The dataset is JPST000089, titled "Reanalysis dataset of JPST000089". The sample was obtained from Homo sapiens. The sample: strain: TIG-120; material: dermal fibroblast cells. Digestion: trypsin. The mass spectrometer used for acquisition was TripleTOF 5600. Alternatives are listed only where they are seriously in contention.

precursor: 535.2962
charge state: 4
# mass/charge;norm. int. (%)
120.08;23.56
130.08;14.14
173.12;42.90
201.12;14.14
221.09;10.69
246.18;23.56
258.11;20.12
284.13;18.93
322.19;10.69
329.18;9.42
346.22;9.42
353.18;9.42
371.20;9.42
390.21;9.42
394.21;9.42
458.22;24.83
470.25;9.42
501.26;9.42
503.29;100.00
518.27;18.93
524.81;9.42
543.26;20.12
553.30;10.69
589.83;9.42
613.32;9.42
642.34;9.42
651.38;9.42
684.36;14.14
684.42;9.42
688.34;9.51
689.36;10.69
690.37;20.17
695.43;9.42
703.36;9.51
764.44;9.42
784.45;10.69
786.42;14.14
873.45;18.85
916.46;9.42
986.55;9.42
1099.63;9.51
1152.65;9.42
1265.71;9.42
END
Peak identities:
mz,ion
246.18,y2
503.29,y5
689.36,y6
786.42,y7
873.45,y8
986.55,y9
1099.63,y10
784.45,y14(2+)
329.18,b3
458.22,b4
1152.65,b10
1265.71,b11
553.30,b5-H2O
322.19,int. LAH
Match: SLQELFLAHILSPWGAEVK (0.99)
Mods: none
Mass error: -0.7 ppm
Explained intensity: 41%
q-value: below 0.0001
Protein: Poly [ADP-ribose] polymerase 1 (PARP1, P09874)
Location: 468-486
Precursor neutral mass: 2137.156 Da
Order not fixed by the main ion series: S1-Q3, F6-H9, G15-E17, V18-K19